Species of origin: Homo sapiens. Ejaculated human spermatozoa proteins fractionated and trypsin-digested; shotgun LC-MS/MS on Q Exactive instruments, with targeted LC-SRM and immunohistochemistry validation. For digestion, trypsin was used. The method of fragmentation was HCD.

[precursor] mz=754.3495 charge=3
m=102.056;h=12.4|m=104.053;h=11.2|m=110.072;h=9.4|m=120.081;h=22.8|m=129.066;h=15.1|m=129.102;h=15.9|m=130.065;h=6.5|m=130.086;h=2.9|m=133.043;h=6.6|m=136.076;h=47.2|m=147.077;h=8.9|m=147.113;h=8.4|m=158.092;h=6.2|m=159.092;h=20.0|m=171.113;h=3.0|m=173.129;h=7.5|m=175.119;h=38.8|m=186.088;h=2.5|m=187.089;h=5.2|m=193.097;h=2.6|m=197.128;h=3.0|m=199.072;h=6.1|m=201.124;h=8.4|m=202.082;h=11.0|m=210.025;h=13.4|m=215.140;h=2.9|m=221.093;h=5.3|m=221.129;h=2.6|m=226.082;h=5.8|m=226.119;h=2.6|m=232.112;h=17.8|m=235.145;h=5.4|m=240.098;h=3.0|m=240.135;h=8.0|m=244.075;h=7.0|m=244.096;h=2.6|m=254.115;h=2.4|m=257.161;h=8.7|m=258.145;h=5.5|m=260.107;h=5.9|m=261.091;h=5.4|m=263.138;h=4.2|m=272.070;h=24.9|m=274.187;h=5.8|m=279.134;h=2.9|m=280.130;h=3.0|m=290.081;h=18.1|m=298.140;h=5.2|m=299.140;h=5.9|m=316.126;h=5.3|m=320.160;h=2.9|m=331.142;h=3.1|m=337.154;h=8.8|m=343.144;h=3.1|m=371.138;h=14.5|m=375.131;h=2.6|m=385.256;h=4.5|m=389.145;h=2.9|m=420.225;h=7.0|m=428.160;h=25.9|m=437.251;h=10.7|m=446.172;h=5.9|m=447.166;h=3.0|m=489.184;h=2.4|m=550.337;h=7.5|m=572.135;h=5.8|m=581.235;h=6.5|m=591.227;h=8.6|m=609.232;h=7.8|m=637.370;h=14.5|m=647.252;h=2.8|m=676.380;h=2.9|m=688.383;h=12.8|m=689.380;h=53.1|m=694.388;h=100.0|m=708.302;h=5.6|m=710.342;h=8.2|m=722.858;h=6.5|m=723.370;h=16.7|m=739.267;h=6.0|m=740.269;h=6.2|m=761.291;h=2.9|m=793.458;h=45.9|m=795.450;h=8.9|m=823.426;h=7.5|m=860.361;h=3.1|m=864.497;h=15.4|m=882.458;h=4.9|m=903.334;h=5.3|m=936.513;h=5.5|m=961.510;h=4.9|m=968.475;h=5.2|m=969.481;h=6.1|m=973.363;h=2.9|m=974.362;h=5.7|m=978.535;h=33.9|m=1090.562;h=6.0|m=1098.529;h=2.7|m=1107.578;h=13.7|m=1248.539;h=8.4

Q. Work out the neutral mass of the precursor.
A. Result 2260.027 Da; calc: (m/z − 1.00728) × 3.

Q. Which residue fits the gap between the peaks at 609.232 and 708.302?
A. Difference 99.070, in line with valine (V) (residue mass 99.068).

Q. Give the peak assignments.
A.
* 175.119 = y1 +R
* 274.187 = y2 +V
* 437.251 = y3 +Y
* 550.337 = y4 +L
* 637.370 = y5 +S
* 694.388 = y6 +G
* 793.458 = y7 +V
* 864.497 = y8 +A
* 978.535 = y9 +N
* 1107.578 = y10 +E
* 290.081 = b2 +EC[Carbamidomethyl]
* 389.145 = b3 +V
* 446.172 = b4 +G
* 609.232 = b5 +Y
* 708.302 = b6 +V
* 158.092 = y1-NH3
* 257.161 = y2-NH3
* 420.225 = y3-NH3
* 676.380 = y6-H2O
* 961.510 = y9-NH3
* 1090.562 = y10-NH3
* 272.070 = b2-H2O
* 371.138 = b3-H2O
* 428.160 = b4-H2O
* 591.227 = b5-H2O
* 102.056 = a1
* 581.235 = a5
* 171.113 = internal AV
* 173.129 = internal SL-CO
* 186.088 = internal NA
* 193.097 = internal GY-CO
* 201.124 = internal SL
* 202.082 = internal NS
* 221.093 = internal GY
* 232.112 = internal C[Carbamidomethyl]V-CO
* 235.145 = internal YV-CO
* 240.135 = internal GSL-H2O
* 258.145 = internal GSL
* 260.107 = internal C[Carbamidomethyl]V
* 261.091 = internal ME
* 263.138 = internal YV
* 316.126 = internal NSN
* 320.160 = internal VGY
* 375.131 = internal NME
* 447.166 = internal NSNM
* 104.053 = imm. M
* 133.043 = imm. C(cam)
* 136.076 = imm. Y

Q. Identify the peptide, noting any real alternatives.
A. EC[Carbamidomethyl]VGYVNSNMENAVGSLYVR
Conf.: 0.99

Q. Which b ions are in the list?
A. b2, b3, b4, b5 and b6.

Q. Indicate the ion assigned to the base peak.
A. The peak at m/z 694.388 is y6: the last 6 residues (GSLYVR), charge 1+.

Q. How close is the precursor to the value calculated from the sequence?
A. The mass error is +0.6 ppm, as the calculated m/z is 754.3490.

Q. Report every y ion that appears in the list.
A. y1, y2, y3, y4, y5, y6, y7, y8, y9 and y10.